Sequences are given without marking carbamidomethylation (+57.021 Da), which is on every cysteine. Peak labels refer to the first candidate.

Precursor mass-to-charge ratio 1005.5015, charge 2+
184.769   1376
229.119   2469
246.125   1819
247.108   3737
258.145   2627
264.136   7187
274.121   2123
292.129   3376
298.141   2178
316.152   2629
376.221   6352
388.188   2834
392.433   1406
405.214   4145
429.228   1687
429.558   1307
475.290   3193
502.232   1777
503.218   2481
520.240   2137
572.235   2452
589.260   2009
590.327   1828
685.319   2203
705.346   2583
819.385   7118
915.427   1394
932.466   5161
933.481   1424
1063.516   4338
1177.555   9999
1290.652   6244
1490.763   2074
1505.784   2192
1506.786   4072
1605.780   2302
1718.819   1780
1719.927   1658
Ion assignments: 1177.555 y(10); 264.136 a(2); 819.385 y(7); 376.221 y(3); 1290.652 y(11); 932.466 y(8); 1063.516 y(9); 405.214 b(3); 292.129 b(2); 475.290 y(4); 388.188 b(3)-NH3; 316.152 internal LDS; 258.145 y(2)-NH3; 705.346 y(6); 503.218 b(4)-NH3; 229.119 internal LD; 1605.780 y(14); 298.141 internal LDS-H2O; 520.240 b(4); 274.121 b(2)-H2O; 1490.763 y(13); 589.260 b(5)-H2O; 1718.819 b(15)-NH3; 502.232 b(4)-H2O
Suggested sequence: QYLDSLINMINDDVTQK
Confidence: very high, 99%
Also possible: none found
Formula: C86H140N22O31S | Calculated monoisotopic mass: 2008.9776 Da | Precursor mass error: +5.4 ppm | Intensity explained: 76% | Backbone bonds with an ion: 11 of 16 | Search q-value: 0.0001 | Observed mass: 2008.988 Da

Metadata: Conditions of this sample: organism: Plasmodium falciparum; strain: NF54; extract: streptavidin pull-down of biotinylated proteins; method: nanoLC-MS/MS Orbitrap Exploris 480 DDA positive mode. Enzymatic digestion was performed using trypsin. Precursors were fragmented using HCD.